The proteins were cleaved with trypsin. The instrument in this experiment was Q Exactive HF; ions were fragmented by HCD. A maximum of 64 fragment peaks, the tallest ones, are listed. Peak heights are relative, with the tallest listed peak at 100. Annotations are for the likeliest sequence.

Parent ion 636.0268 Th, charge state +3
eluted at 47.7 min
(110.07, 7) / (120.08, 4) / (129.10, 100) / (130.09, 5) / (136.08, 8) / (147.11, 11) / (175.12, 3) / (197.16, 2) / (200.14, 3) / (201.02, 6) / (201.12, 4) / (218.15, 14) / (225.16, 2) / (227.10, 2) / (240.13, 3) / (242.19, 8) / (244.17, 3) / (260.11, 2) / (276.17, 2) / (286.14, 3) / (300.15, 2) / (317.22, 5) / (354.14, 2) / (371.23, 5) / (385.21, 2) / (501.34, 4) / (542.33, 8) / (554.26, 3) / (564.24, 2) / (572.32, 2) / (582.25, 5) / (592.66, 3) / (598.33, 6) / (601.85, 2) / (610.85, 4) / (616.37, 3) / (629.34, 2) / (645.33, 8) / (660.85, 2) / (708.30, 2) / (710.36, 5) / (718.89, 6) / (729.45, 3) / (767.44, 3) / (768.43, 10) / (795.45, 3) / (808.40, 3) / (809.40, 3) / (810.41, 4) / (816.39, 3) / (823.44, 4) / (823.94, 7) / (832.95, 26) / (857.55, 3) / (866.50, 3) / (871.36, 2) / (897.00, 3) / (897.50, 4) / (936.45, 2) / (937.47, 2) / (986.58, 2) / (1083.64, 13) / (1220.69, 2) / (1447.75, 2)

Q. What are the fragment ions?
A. 147.11 -> y1, 218.15 -> y2, 317.22 -> y3, 501.34 -> y5, 616.37 -> y6, 729.45 -> y7, 857.55 -> y8, 986.58 -> y9, 1083.64 -> y10, 542.33 -> y10++, 610.85 -> y11++, 718.89 -> y13++, 768.43 -> y14++, 832.95 -> y15++, 897.00 -> y16++, 598.33 -> y16+++, 242.19 -> b2, 371.23 -> b3, 823.44 -> b7, 129.10 -> y1-H2O, 130.09 -> y1-NH3, 200.14 -> y2-H2O, 201.12 -> y2-NH3, 601.85 -> y11-H2O++, 823.94 -> y15-H2O++, 225.16 -> b2-NH3, 227.10 -> int PE, 300.15 -> int IDA, 354.14 -> int SEH, 110.07 -> imm. H, 897.50 -> y16++ 13C

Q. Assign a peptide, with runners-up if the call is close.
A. LKEVSEHPEKIDALVAK, probability 99%